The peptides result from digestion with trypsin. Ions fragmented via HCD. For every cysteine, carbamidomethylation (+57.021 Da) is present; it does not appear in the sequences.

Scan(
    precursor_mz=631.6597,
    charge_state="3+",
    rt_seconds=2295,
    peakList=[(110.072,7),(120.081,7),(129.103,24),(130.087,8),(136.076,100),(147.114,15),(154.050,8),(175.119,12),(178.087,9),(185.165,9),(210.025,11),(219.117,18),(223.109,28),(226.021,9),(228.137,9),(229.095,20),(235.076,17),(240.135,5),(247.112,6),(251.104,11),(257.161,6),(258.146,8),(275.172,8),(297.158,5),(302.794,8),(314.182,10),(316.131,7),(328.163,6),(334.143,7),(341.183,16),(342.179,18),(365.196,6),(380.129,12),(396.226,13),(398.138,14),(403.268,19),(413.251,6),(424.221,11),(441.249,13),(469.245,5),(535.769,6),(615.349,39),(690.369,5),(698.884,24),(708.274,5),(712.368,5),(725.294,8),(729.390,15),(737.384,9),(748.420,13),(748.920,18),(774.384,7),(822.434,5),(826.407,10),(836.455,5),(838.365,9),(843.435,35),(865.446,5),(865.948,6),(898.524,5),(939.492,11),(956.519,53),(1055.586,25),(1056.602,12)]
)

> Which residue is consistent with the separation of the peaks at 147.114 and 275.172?
The peaks are 128.058 apart, matching glutamine (Q) with residue mass 128.059.

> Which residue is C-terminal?
Lysine (K)

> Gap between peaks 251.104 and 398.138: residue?
The spacing of 147.034 matches methionine (M) with oxidation, whose residue mass is 147.035.

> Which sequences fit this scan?
YSM[Oxidation]VGGNLVINNPDKQK (prob. 99%)

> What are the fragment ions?
147.114 is y1 +K; 275.172 is y2 +Q; 403.268 is y3 +K; 615.349 is y5 +PD; 729.390 is y6 +N; 365.196 is y6++; 843.435 is y7 +N; 956.519 is y8 +I; 1055.586 is y9 +V; 698.884 is y13++; 748.420 is y14++ +V; 865.446 is y16++ +SM[Oxidation]; 251.104 is b2 +YS; 398.138 is b3 +M[Oxidation]; 725.294 is b7; 129.103 is y1-H2O; 130.087 is y1-NH3; 257.161 is y2-H2O; 258.146 is y2-NH3; 712.368 is y6-NH3; 826.407 is y7-NH3; 939.492 is y8-NH3; 690.369 is y13-NH3++; 334.143 is b3-CH4SO; 380.129 is b3-H2O; 708.274 is b7-NH3; 774.384 is b8-CH4SO; 223.109 is a2; 219.117 is internal-M[Oxidation]V-CO; 228.137 is internal-NL; 229.095 is internal-NN; 235.076 is internal-SM[Oxidation]; 247.112 is internal-M[Oxidation]V; 328.163 is internal-VGGN; 341.183 is internal-PDK; 342.179 is internal-INN; 441.249 is internal-VINN; 469.245 is internal-PDKQ; 136.076 is immonium Y; 748.920 is y14++ isotope; 865.948 is y16++ isotope

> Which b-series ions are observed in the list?
b2, b3 and b7.

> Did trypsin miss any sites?
Missed sites: 1, after K15.

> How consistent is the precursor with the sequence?
Computed m/z 631.6560, giving +5.8 ppm error.